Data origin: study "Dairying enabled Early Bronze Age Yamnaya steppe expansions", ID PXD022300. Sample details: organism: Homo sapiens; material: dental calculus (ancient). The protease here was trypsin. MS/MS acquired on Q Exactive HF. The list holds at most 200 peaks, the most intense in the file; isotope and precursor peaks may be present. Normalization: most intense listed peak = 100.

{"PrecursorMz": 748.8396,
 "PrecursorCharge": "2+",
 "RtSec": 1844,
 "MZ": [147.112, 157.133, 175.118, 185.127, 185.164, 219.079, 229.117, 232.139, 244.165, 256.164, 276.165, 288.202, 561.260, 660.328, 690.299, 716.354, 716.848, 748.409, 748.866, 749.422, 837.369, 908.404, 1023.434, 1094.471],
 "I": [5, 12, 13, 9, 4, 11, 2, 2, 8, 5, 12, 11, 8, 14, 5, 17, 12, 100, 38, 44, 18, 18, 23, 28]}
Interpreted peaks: 157.133 a2, 175.118 y1, 185.127 b2, 219.079 int. AM(ox), 232.139 y2, 256.164 b3, 561.260 y5, 690.299 y6, 837.369 y7, 908.404 y8, 1023.434 y9, 1094.471 y10
Best hit: AIAM(ox)ADAFEAEEGR
Reliability: 0.99
Modified residues: oxidation on M4 | Calculated monoisotopic mass: 1495.6613 Da | Explained intensity: 36% | Backbone bonds with an ion: 10 of 13 | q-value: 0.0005 | Precursor neutral mass: 1495.665 Da | Residues whose order the peaks leave open: A1-I2, A10-E12